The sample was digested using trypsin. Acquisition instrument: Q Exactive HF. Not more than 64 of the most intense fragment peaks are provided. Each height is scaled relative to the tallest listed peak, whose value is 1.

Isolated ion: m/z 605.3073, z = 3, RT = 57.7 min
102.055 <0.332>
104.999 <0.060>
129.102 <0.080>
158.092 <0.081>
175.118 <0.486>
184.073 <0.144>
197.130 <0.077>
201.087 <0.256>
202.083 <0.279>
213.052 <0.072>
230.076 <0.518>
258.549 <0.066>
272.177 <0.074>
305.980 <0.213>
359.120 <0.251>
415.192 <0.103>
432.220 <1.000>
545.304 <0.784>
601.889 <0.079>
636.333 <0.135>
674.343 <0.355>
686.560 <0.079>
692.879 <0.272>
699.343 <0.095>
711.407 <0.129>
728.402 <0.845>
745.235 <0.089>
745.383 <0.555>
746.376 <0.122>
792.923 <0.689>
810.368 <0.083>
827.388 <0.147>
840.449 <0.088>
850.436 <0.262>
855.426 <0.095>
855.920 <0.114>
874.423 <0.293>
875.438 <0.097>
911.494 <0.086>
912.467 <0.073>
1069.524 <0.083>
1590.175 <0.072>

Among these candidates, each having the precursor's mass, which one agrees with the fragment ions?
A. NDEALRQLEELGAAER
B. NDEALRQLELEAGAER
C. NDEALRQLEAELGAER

C, i.e. NDEALRQLEAELGAER.

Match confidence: 99%
Explained peaks:
432.220	y4
728.402	y13 2+
545.304	y5
792.923	y14 2+
745.383	y7
230.076	b2
175.118	y1
674.343	y6
102.055	imm E
874.423	y8
202.083	a2
692.879	y12 2+
850.436	y15 2+
201.087	internal EA
359.120	b3
827.388	b7
636.333	y11 2+
415.192	y4-NH3
699.343	b6
810.368	b7-NH3
1069.524	b9
158.092	y1-NH3
213.052	b2-NH3